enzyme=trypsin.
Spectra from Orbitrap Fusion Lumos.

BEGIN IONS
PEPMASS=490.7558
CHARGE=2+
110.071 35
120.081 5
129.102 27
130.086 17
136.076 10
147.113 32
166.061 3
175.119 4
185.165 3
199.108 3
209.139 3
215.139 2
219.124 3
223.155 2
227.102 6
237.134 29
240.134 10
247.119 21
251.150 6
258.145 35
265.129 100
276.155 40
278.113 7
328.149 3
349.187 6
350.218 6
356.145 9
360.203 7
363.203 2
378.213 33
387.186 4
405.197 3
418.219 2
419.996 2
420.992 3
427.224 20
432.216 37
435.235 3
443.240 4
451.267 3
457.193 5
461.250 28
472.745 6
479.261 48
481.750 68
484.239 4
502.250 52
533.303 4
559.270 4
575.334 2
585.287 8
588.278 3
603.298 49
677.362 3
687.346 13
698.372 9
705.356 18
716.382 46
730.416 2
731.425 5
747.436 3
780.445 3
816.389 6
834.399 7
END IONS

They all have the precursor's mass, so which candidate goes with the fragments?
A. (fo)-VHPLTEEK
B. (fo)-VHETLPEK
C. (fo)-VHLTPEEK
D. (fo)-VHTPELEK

Best fit: C

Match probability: 90%
Assigned peaks: b2 at 265.129; prec-H2O(2+) at 481.750; y4 at 502.250; y5 at 603.298; b4 at 479.261; y6 at 716.382; y2 at 276.155; immonium H at 110.071; y2-H2O at 258.145; b3 at 378.213; y1 at 147.113; a2 at 237.134; b4-H2O at 461.250; y1-H2O at 129.102; b2-H2O at 247.119; y7(2+) at 427.224; b6 at 705.356; y1-NH3 at 130.086; b6-H2O at 687.346; b4(2+) at 240.134; int(PEE) at 356.145; y6-H2O at 698.372; y5-H2O at 585.287; b3-H2O at 360.203; b7 at 834.399; a3 at 350.218; int(PE) at 227.102; b7-H2O at 816.389; int(HL) at 251.150; int(TPEE) at 457.193; y3-H2O at 387.186; y4-H2O at 484.239; int(TP) at 199.108; int(TPE) at 328.149; y3 at 405.197; a4 at 451.267; a6 at 677.362; int(HL-CO) at 223.155; int(LT) at 215.139; y7-H2O(2+) at 418.219